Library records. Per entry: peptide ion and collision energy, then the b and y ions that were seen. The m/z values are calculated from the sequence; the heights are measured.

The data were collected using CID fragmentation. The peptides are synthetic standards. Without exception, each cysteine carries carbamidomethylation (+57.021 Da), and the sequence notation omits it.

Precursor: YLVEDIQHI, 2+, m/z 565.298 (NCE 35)
269.16,0.07 "y2"
277.15,0.43 "b2"
376.22,0.19 "b3"
427.22,0.14 "y7^2"
483.77,0.10 "y8^2"
499.75,0.64 "b8^2"
505.27,0.12 "b4"
510.30,0.10 "y4"
620.29,0.05 "b5"
625.33,0.19 "y5"
733.38,0.07 "b6"
754.37,0.48 "y6"
853.44,1.00 "y7"
861.44,0.05 "b7"
998.49,0.05 "b8"

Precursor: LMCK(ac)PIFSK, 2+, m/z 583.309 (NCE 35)
234.14,0.10 "y2"
245.13,0.11 "b2"
288.14,0.05 "b4^2"
296.18,0.05 "y5^2"
381.21,0.20 "y3"
393.21,0.07 "b6^2"
405.16,0.17 "b3"
461.25,1.00 "y7^2"
466.74,0.05 "b7^2"
494.30,0.07 "y4"
510.26,0.06 "b8^2"
526.77,0.49 "y8^2"
575.27,0.34 "b4"
591.35,0.39 "y5"
672.32,0.03 "b5"
761.46,0.28 "y6"
785.40,0.14 "b6"
921.49,0.92 "y7"
932.47,0.15 "b7"
1019.51,0.13 "b8"
1052.53,0.02 "y8"

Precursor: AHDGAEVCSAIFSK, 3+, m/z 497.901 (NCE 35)
234.14,0.14 "y2"
291.12,0.03 "b6^2"
326.69,0.28 "y6^2"
340.65,0.52 "b7^2"
381.21,0.41 "y3"
406.70,0.83 "y7^2"
420.67,1.00 "b8^2"
452.19,0.10 "b5"
456.24,0.38 "y8^2"
464.18,0.28 "b9^2"
556.25,0.41 "b11^2"
565.33,0.28 "y5"
581.23,0.45 "b6"
629.78,0.28 "b12^2"
642.30,0.07 "y12^2"
652.37,0.93 "y6"
673.30,0.21 "b13^2"
680.30,0.41 "b7"
812.40,0.45 "y7"
840.33,0.07 "b8"

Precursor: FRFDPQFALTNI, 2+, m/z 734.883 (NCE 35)
246.14,0.13 "y2"
304.18,0.04 "b2"
347.19,0.28 "y3"
451.25,0.01 "b3"
460.28,0.18 "y4"
469.73,0.02 "b7^2"
505.25,0.06 "b8^2"
531.31,0.22 "y5"
561.79,0.44 "b9^2"
566.27,0.24 "b4"
612.31,0.26 "b10^2"
661.35,0.13 "y11^2"
663.32,0.05 "b5"
669.34,1.00 "b11^2"
678.38,0.31 "y6"
791.38,0.13 "b6"
806.44,0.02 "y7"
903.49,0.17 "y8"
938.45,0.32 "b7"
1009.49,0.47 "b8"
1122.57,0.57 "b9"
1165.59,0.05 "y10"
1223.62,0.45 "b10"

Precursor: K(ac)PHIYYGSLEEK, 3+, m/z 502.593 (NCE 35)
147.11,0.01 "y1"
259.66,0.09 "b4^2"
268.17,0.03 "b2"
276.16,0.16 "y2"
303.16,0.05 "y5^2"
331.67,0.05 "y6^2"
341.19,0.41 "b5^2"
405.22,0.30 "b3"
413.20,0.31 "y7^2"
422.72,0.33 "b6^2"
451.23,0.15 "b7^2"
494.75,0.19 "b8^2"
518.31,0.56 "b4"
551.29,0.12 "b9^2"
605.31,0.27 "y5"
615.81,0.18 "b10^2"
619.81,0.02 "y10^2"
662.34,1.00 "y6"
668.33,0.09 "y11^2"
680.33,0.04 "b11^2"
681.37,0.58 "b5"
825.40,0.55 "y7"
844.44,0.09 "b6"
901.46,0.07 "b7"
988.49,0.11 "b8"
1101.57,0.01 "b9"

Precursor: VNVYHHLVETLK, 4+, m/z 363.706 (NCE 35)
130.60,0.04 "y2^2"
147.11,0.08 "y1"
181.13,0.01 "y3^2"
214.12,0.07 "b2"
250.79,0.02 "b6^3"
260.20,0.03 "y2"
280.50,0.01 "y7^3"
288.49,0.03 "b7^3"
295.18,0.02 "y5^2"
307.16,0.10 "b5^2"
321.51,0.09 "b8^3"
326.19,0.02 "y8^3"
351.72,0.04 "y6^2"
375.69,0.04 "b6^2"
380.55,0.02 "y9^3"
398.21,0.02 "b10^3"
413.57,0.25 "y10^3"
420.25,0.03 "y7^2"
432.23,0.18 "b7^2"
435.90,0.02 "b11^3"
451.58,1.00 "y11^3"
481.76,0.11 "b8^2"
488.78,0.09 "y8^2"
490.29,0.22 "y4"
546.29,0.05 "b9^2"
570.31,0.27 "y9^2"
589.36,0.02 "y5"
596.81,0.09 "b10^2"
613.31,0.01 "b5"
619.85,0.02 "y10^2"
750.37,0.02 "b6"

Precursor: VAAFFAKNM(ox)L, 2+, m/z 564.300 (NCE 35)
171.11,0.08 "b2"
242.15,0.16 "b3"
279.14,0.03 "y2"
370.19,0.02 "y6^2"
389.22,0.19 "b4"
393.18,0.08 "y3"
425.23,0.05 "b8^2"
443.73,0.03 "y7^2"
479.25,0.12 "y8^2"
498.75,1.00 "b9^2"
514.77,0.05 "y9^2"
521.28,0.24 "y4"
536.29,0.35 "b5"
592.31,0.50 "y5"
607.32,0.19 "b6"
735.42,0.05 "b7"
739.38,0.71 "y6"
849.46,0.10 "b8"
886.45,0.26 "y7"
957.49,0.28 "y8"
996.50,0.07 "b9"
1028.52,0.02 "y9"

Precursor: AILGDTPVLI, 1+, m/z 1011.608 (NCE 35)
441.31,0.22 "y4"
470.26,0.02 "b5"
542.35,0.05 "y5"
571.31,0.13 "b6"
668.36,0.02 "b7"
714.40,0.06 "y7"
767.43,0.33 "b8"
827.49,0.20 "y8"
880.51,1.00 "b9"

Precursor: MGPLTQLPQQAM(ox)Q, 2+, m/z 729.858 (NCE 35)
286.12,0.04 "b3"
294.11,0.09 "y2"
365.15,0.06 "y3"
399.21,0.11 "b4"
493.21,0.05 "y4"
500.25,0.05 "b5"
621.27,0.03 "y5"
628.31,0.21 "b6"
718.32,1.00 "y6"
741.40,0.60 "b7"
831.40,0.29 "y7"
838.45,0.02 "b8"
959.46,0.08 "y8"
966.51,0.08 "b9"
1060.51,0.31 "y9"
1094.57,0.13 "b10"
1165.60,0.16 "b11"
1312.64,0.14 "b12"

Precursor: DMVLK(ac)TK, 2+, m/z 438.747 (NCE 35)
147.11,0.05 "y1"
247.07,0.59 "b2"
248.16,0.11 "y2"
315.71,0.05 "y5^2"
346.14,0.53 "b3"
365.69,0.01 "b6^2"
381.23,0.05 "y6^2"
418.27,0.29 "y3"
459.23,0.08 "b4"
531.35,0.90 "y4"
629.33,0.09 "b5"
630.42,1.00 "y5"
730.38,0.05 "b6"

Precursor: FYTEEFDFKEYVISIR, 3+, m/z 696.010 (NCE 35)
288.20,0.01 "y2"
311.14,0.07 "b2"
375.24,0.06 "y3"
412.19,0.02 "b3"
488.32,0.17 "y4"
504.30,0.02 "y8^2"
541.23,0.01 "b4"
577.83,0.25 "y9^2"
587.39,0.17 "y5"
604.27,0.02 "b9^2"
635.35,0.04 "y10^2"
668.79,0.11 "b10^2"
670.27,0.04 "b5"
708.88,0.08 "y11^2"
750.45,0.11 "y6"
773.40,0.09 "y12^2"
799.86,0.05 "b12^2"
817.34,0.02 "b6"
837.92,0.12 "y13^2"
856.40,0.02 "b13^2"
879.49,0.11 "y7"
888.45,1.00 "y14^2"
899.91,0.01 "b14^2"
932.37,0.03 "b7"
969.98,0.07 "y15^2"
1079.44,0.02 "b8"
1336.57,0.01 "b10"

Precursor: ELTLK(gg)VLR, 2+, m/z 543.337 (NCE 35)
175.12,0.40 "y1"
243.13,0.14 "b2"
288.20,0.66 "y2"
315.21,0.04 "y4^2"
344.18,0.08 "b3"
350.21,0.03 "b5^2"
371.75,0.21 "y5^2"
387.27,0.73 "y3"
399.74,0.04 "b6^2"
422.27,0.62 "y6^2"
456.28,0.10 "b7^2"
457.27,0.14 "b4"
478.82,0.20 "y7^2"
629.41,1.00 "y4"
699.40,0.20 "b5"
742.49,0.30 "y5"
798.47,0.16 "b6"
843.54,0.48 "y6"
911.56,0.27 "b7"
956.63,0.02 "y7"

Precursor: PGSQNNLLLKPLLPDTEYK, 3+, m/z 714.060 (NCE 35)
242.11,0.04 "b3"
310.18,0.11 "y2"
370.17,0.02 "b4"
484.22,0.02 "b5"
538.29,0.17 "y9^2"
540.27,0.18 "y4"
581.83,0.09 "b11^2"
598.26,0.04 "b6"
602.33,0.17 "y10^2"
638.37,0.03 "b12^2"
655.29,0.02 "y5"
658.88,0.04 "y11^2"
694.92,0.16 "b13^2"
752.35,0.42 "y6"
771.96,0.02 "y13^2"
800.96,0.21 "b15^2"
824.43,0.15 "b8"
828.98,0.05 "y14^2"
851.48,0.02 "b16^2"
865.43,0.18 "y7"
886.00,0.10 "y15^2"
916.00,0.14 "b17^2"
937.51,0.39 "b9"
950.03,0.06 "y16^2"
978.51,0.08 "y8"
993.55,0.20 "y17^2"
997.53,0.04 "b18^2"
1022.06,0.24 "y18^2"
1065.61,0.15 "b10"
1075.57,1.00 "y9"
1203.66,0.05 "y10"
1316.75,0.02 "y11"
1388.83,0.02 "b13"

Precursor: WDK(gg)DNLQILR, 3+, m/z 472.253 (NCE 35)
175.12,0.20 "y1"
201.15,0.10 "y3^2"
265.18,0.13 "y4^2"
272.63,0.02 "b3^2"
288.20,0.37 "y2"
302.11,0.07 "b2"
321.72,0.15 "y5^2"
330.14,0.02 "b4^2"
378.74,0.14 "y6^2"
387.16,0.07 "b5^2"
401.29,0.99 "y3"
436.25,0.24 "y7^2"
443.71,0.48 "b6^2"
507.74,0.29 "b7^2"
529.35,1.00 "y4"
544.25,0.08 "b3"
557.32,0.22 "y8^2"
564.28,0.06 "b8^2"
614.84,0.25 "y9^2"
620.82,0.06 "b9^2"
642.43,0.14 "y5"
659.28,0.05 "b4"
756.47,0.23 "y6"
773.32,0.09 "b5"
871.50,0.01 "y7"
886.41,0.06 "b6"